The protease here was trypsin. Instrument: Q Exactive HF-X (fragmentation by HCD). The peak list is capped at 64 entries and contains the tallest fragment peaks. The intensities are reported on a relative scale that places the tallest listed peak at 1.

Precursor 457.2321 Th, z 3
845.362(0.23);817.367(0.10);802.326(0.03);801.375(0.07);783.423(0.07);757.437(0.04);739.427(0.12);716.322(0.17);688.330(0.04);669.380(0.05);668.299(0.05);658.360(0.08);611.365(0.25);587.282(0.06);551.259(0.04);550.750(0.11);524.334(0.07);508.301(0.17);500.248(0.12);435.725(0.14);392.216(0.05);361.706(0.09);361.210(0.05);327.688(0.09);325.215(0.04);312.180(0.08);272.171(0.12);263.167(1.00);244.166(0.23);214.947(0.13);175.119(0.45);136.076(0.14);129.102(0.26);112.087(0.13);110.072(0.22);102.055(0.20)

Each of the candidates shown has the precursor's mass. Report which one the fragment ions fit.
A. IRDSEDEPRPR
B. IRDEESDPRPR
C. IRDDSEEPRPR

C, peptide IRDDSEEPRPR.

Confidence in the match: 99%
Peaks accounted for: 102.06 Imm-E, 112.09 Imm-R-NH3, 175.12 y1, 263.17 y4++, 272.17 y2, 327.69 y5++, 392.22 y6++, 435.73 y7++, 500.25 b4, 508.30 y4-NH3, 550.75 y9++, 587.28 b5, 688.33 a6, 716.32 b6, 783.42 y6, 817.37 a7, 845.36 b7